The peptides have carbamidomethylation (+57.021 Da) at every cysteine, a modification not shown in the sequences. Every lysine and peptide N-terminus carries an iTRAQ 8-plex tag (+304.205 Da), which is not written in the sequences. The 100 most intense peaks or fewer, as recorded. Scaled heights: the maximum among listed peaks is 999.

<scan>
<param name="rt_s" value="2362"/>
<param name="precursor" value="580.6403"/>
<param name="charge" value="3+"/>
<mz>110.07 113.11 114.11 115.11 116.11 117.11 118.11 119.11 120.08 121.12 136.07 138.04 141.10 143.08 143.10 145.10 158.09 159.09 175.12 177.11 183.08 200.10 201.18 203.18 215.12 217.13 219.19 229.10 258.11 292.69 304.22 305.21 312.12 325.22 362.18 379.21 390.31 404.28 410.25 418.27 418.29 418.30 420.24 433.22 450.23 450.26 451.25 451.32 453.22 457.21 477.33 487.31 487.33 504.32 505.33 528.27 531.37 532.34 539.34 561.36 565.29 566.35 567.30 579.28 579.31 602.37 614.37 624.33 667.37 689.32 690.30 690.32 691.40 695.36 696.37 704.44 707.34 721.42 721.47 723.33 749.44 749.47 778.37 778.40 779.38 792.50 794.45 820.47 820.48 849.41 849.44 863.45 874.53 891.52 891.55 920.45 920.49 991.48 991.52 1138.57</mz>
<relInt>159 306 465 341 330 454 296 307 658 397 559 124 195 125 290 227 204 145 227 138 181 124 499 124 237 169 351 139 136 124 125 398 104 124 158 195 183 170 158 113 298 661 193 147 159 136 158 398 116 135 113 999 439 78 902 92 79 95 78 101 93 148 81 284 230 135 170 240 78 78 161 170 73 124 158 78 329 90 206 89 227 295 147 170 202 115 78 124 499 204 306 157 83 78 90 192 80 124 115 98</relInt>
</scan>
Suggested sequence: LSPFAAAAQEAGFR
Probability: 99%
Mods: only the fixed ones
Calculated monoisotopic mass: 1738.9309 Da
Mass error: -18.3 ppm
Intensity explained: 45%
Backbone bonds with an ion: 11 of 13
Measured neutral mass: 1738.899 Da
Stretches of unproven order: Q9-E10, G12-F13
Peak labels:
| m/z | ion |
|---|---|
| 175.12 | y1 |
| 379.21 | y3 |
| 450.26 | y4 |
| 707.34 | y6 |
| 778.37 | y7 |
| 849.41 | y8 |
| 920.45 | y9 |
| 991.48 | y10 |
| 1138.57 | y11 |
| 418.30 | b1 |
| 505.33 | b2 |
| 602.37 | b3 |
| 749.44 | b4 |
| 820.48 | b5 |
| 891.52 | b6 |
| 158.09 | y1-17 |
| 362.18 | y3-17 |
| 433.22 | y4-17 |
| 689.32 | y6-18 |
| 690.32 | y6-17 |
| 487.31 | b2-18 |
| 390.31 | a1 |
| 477.33 | a2 |
| 792.50 | a5 |
| 258.11 | internal EAG |
| 305.21 | cleaved tag |
| 113.11 | reporter |
| 114.11 | reporter |
| 115.11 | reporter |
| 116.11 | reporter |
| 117.11 | reporter |
| 118.11 | reporter |
| 119.11 | reporter |
| 121.12 | reporter |

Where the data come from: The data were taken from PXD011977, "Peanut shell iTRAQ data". The analysed material came from Arachis hypogaea. Sample conditions: run type: fraction series; material: shell; extract: high-pH reversed-phase peptide fraction; itraq channels: mixed treatment conditions. Enzyme: trypsin. MS instrument: TripleTOF 5600.